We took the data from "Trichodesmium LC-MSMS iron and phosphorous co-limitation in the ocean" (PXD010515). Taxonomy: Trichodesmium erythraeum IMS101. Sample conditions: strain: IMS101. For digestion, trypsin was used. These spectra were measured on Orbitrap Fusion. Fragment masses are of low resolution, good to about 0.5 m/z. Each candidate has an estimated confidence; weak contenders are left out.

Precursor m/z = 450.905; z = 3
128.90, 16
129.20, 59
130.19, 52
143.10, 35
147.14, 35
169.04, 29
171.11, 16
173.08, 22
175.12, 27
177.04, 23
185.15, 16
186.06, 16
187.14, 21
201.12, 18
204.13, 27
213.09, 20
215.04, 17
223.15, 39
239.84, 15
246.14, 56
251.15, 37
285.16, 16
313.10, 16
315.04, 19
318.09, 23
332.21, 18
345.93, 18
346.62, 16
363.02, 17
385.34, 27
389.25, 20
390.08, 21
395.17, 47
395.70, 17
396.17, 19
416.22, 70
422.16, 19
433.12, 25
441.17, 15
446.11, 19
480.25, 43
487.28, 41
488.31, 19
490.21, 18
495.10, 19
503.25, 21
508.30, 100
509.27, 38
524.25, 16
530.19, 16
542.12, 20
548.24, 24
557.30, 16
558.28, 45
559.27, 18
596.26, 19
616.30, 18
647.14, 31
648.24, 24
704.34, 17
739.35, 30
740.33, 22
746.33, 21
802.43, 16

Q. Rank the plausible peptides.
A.
  HISGLPVVDDNGK (confidence 0.99)

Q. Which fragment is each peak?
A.
129.20  y1-H2O
147.14  y1
187.14  y2-NH3
204.13  y2
223.15  a2
251.15  b2
318.09  y3
395.17  b4
416.22  y4-NH3
422.16  y8++
433.12  y4
508.30  b5
509.27  b5 13C
530.19  y5-H2O
548.24  y5
704.34  b7
746.33  y7

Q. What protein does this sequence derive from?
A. Putative signal transduction protein with CBS domains (Tery_2240, Q112V5), residues 34 to 46.

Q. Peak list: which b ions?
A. b2, b4, b5 and b7.